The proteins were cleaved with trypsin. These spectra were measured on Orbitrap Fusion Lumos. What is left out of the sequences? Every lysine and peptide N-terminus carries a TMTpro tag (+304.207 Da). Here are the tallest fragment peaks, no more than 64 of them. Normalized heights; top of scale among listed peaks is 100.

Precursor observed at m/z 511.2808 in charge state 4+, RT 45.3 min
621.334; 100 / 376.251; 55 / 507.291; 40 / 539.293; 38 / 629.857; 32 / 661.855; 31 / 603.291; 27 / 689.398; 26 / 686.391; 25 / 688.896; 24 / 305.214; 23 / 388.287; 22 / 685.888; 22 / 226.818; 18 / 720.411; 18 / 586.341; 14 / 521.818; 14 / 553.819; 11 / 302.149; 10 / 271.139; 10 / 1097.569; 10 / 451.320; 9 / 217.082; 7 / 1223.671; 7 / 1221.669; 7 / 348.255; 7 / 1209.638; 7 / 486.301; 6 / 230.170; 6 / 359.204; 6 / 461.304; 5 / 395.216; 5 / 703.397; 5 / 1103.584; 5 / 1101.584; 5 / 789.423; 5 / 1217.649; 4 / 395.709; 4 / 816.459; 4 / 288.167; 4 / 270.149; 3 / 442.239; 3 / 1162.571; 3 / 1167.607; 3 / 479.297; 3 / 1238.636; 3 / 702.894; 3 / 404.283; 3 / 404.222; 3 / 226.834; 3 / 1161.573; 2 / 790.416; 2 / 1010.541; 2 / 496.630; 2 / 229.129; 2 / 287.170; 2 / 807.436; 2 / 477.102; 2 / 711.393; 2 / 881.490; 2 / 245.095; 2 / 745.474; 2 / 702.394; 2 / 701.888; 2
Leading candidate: AMNVSEAKPM(ox)AP(ox)R
Reliability: 70%
Peak identities:
mz,ion
621.334,b3
376.251,b1
507.291,b2
539.293,y5-CH4SO
629.857,y9-CH4SO²⁺
661.855,y9²⁺
603.291,y5
305.214,intact tag
521.818,y7-CH4SO²⁺
553.819,y7²⁺
302.149,y5²⁺
271.139,y2-NH3
217.082,internal SE
348.255,a1
359.204,y3
789.423,b5-H2O
288.167,y2
270.149,y5-CH4SO²⁺
442.239,y4-CH4SO
479.297,a2
790.416,b5-NH3
807.436,b5
711.393,y10²⁺
245.095,internal PM(ox)
702.394,b4-H2O